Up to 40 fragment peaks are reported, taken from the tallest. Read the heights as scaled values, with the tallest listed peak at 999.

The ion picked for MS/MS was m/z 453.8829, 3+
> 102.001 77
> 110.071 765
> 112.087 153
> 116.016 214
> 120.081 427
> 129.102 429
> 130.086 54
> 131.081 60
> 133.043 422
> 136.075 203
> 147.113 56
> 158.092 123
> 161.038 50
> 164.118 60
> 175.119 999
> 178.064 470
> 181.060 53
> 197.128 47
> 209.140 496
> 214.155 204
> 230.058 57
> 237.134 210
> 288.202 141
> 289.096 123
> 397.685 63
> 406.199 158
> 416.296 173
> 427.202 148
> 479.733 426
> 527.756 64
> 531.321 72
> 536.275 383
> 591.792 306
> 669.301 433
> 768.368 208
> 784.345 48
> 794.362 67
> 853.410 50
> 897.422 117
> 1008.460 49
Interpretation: C[+57.0215]QLFNNRHDR (confidence 0.99)
PTMs: carbamidomethylation on C1 | Elemental formula: C55H86N22O17S | Explained intensity: 53% | Bond coverage: 5 of 9 | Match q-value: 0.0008 | Source protein: Glycogen [starch] synthase (DPMN_010027, A0A9D4N0R5) | Location: 423-432 | Measured neutral mass: 1358.627 Da
Peak identities: 175.119 [y1], 427.202 [y3], 406.199 [y6++], 479.733 [y7++], 536.275 [y8++], 289.096 [b2], 158.092 [y1-NH3], 794.362 [y6-NH3], 397.685 [y6-NH3++], 591.792 [y9-NH3++], 133.043 [a1], 110.071 [H immonium], 112.087 [R-NH3 immonium], 120.081 [F immonium]

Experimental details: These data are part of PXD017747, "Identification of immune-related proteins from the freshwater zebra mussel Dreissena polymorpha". In terms of species, the sample is from Dreissena polymorpha. The proteins had been digested by trypsin. Measurements were performed with Q Exactive HF as the instrument.